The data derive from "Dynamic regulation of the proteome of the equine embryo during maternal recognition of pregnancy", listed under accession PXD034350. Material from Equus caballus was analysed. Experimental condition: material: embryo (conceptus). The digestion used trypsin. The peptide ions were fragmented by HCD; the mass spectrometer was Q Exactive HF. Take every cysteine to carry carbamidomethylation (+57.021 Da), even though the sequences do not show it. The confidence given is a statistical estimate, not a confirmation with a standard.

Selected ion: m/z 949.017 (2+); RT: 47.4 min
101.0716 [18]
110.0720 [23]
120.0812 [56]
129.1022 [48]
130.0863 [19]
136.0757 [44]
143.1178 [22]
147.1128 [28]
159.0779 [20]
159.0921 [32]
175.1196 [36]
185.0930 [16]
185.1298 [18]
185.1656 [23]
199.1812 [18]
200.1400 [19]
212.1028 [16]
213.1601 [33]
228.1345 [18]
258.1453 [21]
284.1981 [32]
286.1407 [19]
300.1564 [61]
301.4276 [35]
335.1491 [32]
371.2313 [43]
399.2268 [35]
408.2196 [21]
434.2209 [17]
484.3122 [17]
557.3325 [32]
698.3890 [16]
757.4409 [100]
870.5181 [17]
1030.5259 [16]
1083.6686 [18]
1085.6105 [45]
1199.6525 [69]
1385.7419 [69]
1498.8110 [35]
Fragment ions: 175.1196 y1 +R, 335.1491 y2 +C, 434.2209 y3 +V, 757.4409 y6 +PLL, 870.5181 y7 +I, 1085.6105 y9 +SQ, 1199.6525 y10 +N, 1385.7419 y11 +W, 1498.8110 y12 +L, 185.1298 b2 +LA, 300.1564 b3 +D, 399.2268 b4 +V, 698.3890 b6 +LW, 371.2313 a4, 185.1656 int. VL-CO, 213.1601 int. VL, 286.1407 int. ADV, 101.0716 immonium Q, 159.0921 immonium W
Candidates:
1) LADVLWNSQIPLLVCR, probability 90%
Calculated monoisotopic mass: 1896.0291 Da; Share of listed intensity explained: 57%; Cleavages seen: 11 of 15; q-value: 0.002; Precursor neutral mass: 1896.019 Da